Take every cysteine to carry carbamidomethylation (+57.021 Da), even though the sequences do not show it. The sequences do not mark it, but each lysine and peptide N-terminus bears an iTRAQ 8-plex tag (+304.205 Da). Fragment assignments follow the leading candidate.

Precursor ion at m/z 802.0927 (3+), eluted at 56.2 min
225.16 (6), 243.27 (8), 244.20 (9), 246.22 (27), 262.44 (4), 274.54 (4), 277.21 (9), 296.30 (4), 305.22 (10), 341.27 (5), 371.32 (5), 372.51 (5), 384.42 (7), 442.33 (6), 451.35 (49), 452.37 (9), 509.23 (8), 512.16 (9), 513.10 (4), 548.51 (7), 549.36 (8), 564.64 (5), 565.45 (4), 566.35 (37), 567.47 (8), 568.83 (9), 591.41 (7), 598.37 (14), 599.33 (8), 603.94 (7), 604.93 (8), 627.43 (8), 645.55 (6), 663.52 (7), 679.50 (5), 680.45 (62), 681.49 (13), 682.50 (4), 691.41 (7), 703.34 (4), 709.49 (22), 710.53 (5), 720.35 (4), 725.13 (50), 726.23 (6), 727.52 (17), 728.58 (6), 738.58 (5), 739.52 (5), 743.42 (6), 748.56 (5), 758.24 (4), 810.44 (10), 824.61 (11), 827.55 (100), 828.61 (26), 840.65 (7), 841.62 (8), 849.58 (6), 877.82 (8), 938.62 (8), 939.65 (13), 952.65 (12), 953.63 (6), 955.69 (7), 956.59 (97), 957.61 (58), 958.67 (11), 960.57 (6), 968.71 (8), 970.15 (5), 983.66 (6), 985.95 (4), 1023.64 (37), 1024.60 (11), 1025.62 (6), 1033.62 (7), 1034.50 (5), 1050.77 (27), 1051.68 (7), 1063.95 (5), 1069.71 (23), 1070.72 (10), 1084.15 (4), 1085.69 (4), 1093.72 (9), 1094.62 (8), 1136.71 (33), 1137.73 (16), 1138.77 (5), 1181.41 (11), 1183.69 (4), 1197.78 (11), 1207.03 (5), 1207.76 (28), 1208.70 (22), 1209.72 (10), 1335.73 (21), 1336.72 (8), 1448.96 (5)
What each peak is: 451.35 y1, 566.35 y2, 680.45 y3, 827.55 y4, 956.59 y5, 1069.71 y6, 1197.78 y7, 509.23 b2, 709.49 b4, 824.61 b5, 952.65 b6, 1023.64 b7, 1136.71 b8, 568.83 b8^2, 1207.76 b9, 1335.73 b10, 1448.96 b11, 725.13 b11^2, 548.51 y2-H2O, 810.44 y4-NH3, 938.62 y5-H2O, 968.71 b15-H2O^2, 939.65 y14-H2O^2 or y5-NH3, 452.37 y1 M+1, 567.47 y2 M+1, 681.49 y3 M+1, 710.53 b4 M+1, 828.61 y4 M+1, 953.63 b6 M+1, 957.61 y5 M+1, 1024.60 b7 M+1, 1070.72 y6 M+1, 1137.73 b8 M+1, 1208.70 b9 M+1, 1336.72 b10 M+1
Likeliest peptide: GM(ox)SIDQALAQLEFNDK, very high
Modifications: oxidation on M2
Molecular formula: C90[13C]14H170N26[15N]2O34S
Precursor mass error: -0.1 ppm
Share of listed intensity explained: 65%
Bond coverage: 13 of 15
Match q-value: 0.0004
From protein: Large ribosomal subunit protein uL22m (Mrpl22, P0C2C0)
Position in protein: 90-105
Observed mass: 2403.256 Da
Order not shown by the fragments: G1-M2, S3-I4

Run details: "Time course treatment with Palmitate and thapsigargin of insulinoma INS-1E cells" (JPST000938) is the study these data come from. organism=Rattus rattus. The sample: material: INS-1E insulinoma cells; strain: INS-1E. The proteins underwent trypsin digestion. Instrument: LTQ Orbitrap Velos; fragmentation: CID. Expect fragment mass errors of up to 0.5 m/z.